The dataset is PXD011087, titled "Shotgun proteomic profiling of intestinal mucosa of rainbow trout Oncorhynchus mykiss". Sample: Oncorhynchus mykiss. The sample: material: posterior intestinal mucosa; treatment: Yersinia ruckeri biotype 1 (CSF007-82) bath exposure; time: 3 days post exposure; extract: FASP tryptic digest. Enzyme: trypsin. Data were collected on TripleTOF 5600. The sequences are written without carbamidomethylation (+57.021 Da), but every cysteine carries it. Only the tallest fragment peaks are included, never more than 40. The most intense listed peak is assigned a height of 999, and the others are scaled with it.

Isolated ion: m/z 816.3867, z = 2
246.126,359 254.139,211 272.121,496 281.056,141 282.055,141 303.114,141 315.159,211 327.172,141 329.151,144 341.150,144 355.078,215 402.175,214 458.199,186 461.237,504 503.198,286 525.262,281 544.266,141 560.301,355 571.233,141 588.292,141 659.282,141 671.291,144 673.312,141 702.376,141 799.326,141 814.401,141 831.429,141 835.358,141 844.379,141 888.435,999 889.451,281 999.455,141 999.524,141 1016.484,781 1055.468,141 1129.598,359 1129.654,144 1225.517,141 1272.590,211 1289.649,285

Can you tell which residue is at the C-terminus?
K, that is, lysine.

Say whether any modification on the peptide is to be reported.
No, none to report.

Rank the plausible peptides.
* AEAACIQGEAAVNEAK [very strong]

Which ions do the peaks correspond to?
- 272.121: b3
- 303.114: int AAC
- 461.237: y4
- 503.198: b5
- 560.301: y5
- 702.376: y7
- 814.401: y8-NH3
- 831.429: y8
- 888.435: y9
- 999.455: y10-NH3
- 1016.484: y10
- 1129.598: y11
- 1272.590: y12-NH3

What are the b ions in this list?
b3 and b5.

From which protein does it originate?
Major vault protein (LOC110537928, A0A8C7QZ98), residues 750 to 765; number of other genes with the same peptide: 1.